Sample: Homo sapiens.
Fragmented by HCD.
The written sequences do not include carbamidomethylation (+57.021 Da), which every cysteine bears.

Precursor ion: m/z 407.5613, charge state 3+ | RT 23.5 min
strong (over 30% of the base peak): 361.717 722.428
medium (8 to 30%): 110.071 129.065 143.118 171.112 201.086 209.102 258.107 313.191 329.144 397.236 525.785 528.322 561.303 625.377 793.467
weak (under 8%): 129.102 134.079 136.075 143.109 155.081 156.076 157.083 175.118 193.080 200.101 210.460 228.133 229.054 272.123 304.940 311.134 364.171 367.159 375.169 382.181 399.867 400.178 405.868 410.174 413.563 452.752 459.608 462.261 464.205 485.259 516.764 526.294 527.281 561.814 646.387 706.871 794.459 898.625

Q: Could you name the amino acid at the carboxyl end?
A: Arginine (R)

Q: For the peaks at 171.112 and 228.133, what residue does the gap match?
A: Here the gap is 57.021, a match for glycine (G) with its residue mass of 57.021.

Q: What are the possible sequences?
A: VAGAEAPPPQKR (confidence 99%)

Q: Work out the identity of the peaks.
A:
y6: 722.428
y6^2+: 361.717
a2: 143.118
y5: 625.377
int GAE: 258.107
b2: 171.112
int AG: 129.065
y4: 528.322
y11^2+: 561.303
y7: 793.467
y5^2+: 313.191
y7^2+: 397.236
int AGAE: 329.144
y10^2+: 525.785
int AE: 201.086
y1: 175.118
y8-H2O^2+: 452.752
b3: 228.133
int AEA: 272.123
int AGA: 200.101

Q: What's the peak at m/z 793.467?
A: m/z 793.467 = y7; the last 7 residues (APPPQKR), charge 1+.

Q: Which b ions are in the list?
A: b2 and b3.